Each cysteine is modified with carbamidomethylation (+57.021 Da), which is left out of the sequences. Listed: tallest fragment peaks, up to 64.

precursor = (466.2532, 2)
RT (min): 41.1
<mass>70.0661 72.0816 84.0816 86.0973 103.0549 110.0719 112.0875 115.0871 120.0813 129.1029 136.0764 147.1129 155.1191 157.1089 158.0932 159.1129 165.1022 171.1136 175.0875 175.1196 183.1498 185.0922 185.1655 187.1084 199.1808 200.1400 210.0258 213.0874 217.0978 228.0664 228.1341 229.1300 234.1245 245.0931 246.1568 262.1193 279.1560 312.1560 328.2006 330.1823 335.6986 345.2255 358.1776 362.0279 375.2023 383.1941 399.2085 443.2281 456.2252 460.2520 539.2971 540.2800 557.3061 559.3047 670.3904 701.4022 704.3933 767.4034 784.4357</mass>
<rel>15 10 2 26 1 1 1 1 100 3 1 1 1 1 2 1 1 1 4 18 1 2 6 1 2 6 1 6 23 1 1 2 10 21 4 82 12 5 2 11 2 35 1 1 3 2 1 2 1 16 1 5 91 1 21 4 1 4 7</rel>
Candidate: FNLPDVAR (almost certain, 99%)
Calculated monoisotopic mass: 930.4923 Da
Bonds covered: 7 of 7
Protein's organism: Gibberella zeae
Stretches of unproven order: none
Peak annotations:
imm F: 120.0813
y(5): 557.3061
b(2): 262.1193
y(3): 345.2255
imm L/I: 86.0973
b(2)-NH3: 245.0931
y(6): 670.3904
y(1): 175.1196
y(4): 460.2520
imm P: 70.0661
y(5)++: 279.1560
imm V: 72.0816
a(2): 234.1245
y(7): 784.4357
int(PD): 213.0874
int(NL-CO): 200.1400
y(5)-NH3: 540.2800
int(PDV): 312.1560
y(7)-NH3: 767.4034
y(2): 246.1568
b(3): 375.2023
y(2)-NH3: 229.1300
y(4)-NH3: 443.2281
y(1)-NH3: 158.0932
int(PDVA): 383.1941
y(6)++: 335.6986
y(3)-NH3: 328.2006
int(PD-CO): 185.0922
b(3)-NH3: 358.1776
int(VA): 171.1136
int(NL): 228.1341
y(1)-H2O: 157.1089
imm R-NH3: 112.0875
y(5)-H2O: 539.2971

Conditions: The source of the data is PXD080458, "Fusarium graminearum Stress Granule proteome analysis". Sample from Fusarium graminearum. Sample conditions: extract: stress granule-enriched fraction. Proteins were proteolysed with trypsin. Data acquired on Q Exactive.